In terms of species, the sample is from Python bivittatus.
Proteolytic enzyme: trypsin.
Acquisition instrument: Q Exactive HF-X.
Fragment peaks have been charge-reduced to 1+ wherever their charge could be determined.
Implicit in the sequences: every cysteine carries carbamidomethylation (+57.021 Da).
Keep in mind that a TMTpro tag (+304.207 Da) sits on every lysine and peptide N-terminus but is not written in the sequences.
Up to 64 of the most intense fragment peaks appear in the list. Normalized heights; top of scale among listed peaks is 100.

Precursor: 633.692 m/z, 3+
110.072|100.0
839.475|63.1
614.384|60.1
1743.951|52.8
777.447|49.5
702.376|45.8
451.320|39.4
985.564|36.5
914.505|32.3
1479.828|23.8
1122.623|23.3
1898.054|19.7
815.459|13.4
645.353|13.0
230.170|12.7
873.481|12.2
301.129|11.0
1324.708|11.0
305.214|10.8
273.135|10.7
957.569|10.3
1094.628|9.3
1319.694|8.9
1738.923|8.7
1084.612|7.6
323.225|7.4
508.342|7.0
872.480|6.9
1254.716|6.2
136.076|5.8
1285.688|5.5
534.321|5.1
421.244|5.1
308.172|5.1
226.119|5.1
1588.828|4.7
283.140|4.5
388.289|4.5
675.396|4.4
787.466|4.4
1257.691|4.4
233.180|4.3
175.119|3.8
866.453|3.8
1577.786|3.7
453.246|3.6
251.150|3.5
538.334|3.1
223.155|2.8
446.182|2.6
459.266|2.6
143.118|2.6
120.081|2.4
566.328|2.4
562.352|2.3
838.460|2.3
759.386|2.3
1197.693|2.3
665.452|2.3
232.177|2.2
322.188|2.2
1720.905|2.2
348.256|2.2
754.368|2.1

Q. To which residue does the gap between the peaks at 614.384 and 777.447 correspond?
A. The observed gap, 163.063, agrees with the residue mass of tyrosine (Y), 163.063.

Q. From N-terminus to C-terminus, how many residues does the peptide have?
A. The peptide has 11 residues.

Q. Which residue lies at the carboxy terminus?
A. Lysine, i.e. K.

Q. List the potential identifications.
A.
1. DPQGLGLHYYK (99%)

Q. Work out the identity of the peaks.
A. 110.072 [imm. H]; 136.076 [imm. Y]; 223.155 [internal LH-CO]; 226.119 [internal PQ]; 251.150 [internal LH]; 273.135 [internal HY-CO]; 283.140 [internal PQG]; 301.129 [internal HY]; 305.214 [tag ion]; 308.172 [internal GLH]; 451.320 [y1+]; 453.246 [internal PQGLG]; 566.328 [internal PQGLGL]; 614.384 [y2+]; 645.353 [b3+]; 702.376 [b4+]; 777.447 [y3+]; 787.466 [a5+]; 815.459 [b5+]; 872.480 [b6+]; 914.505 [y4+]; 957.569 [a7+]; 985.564 [b7+]; 1084.612 [y6+]; 1094.628 [a8+]; 1122.623 [b8+]; 1197.693 [y7+]; 1254.716 [y8+]; 1257.691 [a9+]; 1285.688 [b9+]; 1479.828 [y10+]

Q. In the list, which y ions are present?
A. y1, y2, y3, y4, y6, y7, y8 and y10.

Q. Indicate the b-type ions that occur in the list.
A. b3, b4, b5, b6, b7, b8 and b9.

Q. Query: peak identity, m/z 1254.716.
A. For m/z 1254.716, the assignment is y8+: the last 8 residues (GLGLHYYK), charge 1+.